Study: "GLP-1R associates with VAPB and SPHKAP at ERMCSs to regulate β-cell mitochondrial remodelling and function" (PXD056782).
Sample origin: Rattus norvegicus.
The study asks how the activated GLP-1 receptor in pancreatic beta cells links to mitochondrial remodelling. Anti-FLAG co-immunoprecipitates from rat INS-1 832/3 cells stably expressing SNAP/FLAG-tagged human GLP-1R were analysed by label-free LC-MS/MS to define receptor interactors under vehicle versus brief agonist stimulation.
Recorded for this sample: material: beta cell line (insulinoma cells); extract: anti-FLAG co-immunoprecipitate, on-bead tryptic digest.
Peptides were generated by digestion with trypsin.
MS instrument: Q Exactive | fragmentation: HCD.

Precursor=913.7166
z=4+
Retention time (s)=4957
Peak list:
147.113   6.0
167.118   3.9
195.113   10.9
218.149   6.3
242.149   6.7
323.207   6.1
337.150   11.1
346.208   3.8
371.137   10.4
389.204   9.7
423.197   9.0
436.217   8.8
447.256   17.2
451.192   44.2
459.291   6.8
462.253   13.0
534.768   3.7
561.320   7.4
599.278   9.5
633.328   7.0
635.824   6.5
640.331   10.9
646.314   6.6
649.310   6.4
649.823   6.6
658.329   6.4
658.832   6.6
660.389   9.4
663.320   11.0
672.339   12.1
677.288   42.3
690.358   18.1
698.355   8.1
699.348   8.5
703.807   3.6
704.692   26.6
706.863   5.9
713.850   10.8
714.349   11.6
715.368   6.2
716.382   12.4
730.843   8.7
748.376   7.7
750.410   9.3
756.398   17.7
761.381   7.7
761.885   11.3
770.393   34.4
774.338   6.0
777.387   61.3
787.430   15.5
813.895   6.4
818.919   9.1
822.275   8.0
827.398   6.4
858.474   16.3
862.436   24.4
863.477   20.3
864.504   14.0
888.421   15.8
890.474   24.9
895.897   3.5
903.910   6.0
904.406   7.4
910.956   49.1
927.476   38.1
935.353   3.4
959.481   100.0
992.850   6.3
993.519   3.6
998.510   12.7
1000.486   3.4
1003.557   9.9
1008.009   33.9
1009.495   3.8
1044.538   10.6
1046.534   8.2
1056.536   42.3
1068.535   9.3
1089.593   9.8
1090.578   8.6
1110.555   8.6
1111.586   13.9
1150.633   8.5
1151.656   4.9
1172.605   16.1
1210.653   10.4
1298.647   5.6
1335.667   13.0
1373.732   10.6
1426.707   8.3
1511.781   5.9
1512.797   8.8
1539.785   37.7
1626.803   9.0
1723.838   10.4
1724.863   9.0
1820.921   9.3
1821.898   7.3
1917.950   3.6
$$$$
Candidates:
  (carb)-AAEHPEPPKGELQLPPPPPPGHYGAWAAQELQAK (prob. 55%)
  AAEHPEPPK(carb)GELQLPPPPPPGHYGAWAAQELQAK (prob. 10%)
Too few site-determining ions to place the modification firmly.
Fragment annotation, assuming the first: y1 at 147.11; internal PP-CO at 167.12; internal PP at 195.11; y2 at 218.15; internal LQ at 242.15; internal PPK at 323.21; y3 at 346.21; y4 at 459.29; internal PPPGHY at 649.31; y19 3+ at 672.34; y20 3+ at 704.69; b13 2+ at 714.35; y6 at 716.38; b14-H2O 2+ at 761.89; y7-NH3 at 770.39; y7 at 787.43; y15 2+ at 813.90; y8 at 858.47; y16 2+ at 862.44; y17 2+ at 910.96; y26 3+ at 927.48; y18 2+ at 959.48; b9 at 1000.49; y19 2+ at 1008.01; y9 at 1044.54; y20 2+ at 1056.54; y11 at 1172.61; y12 at 1335.67; y15 at 1626.80; y16 at 1723.84; y32-H2O 2+ at 1724.86; y17 at 1820.92; y18 at 1917.95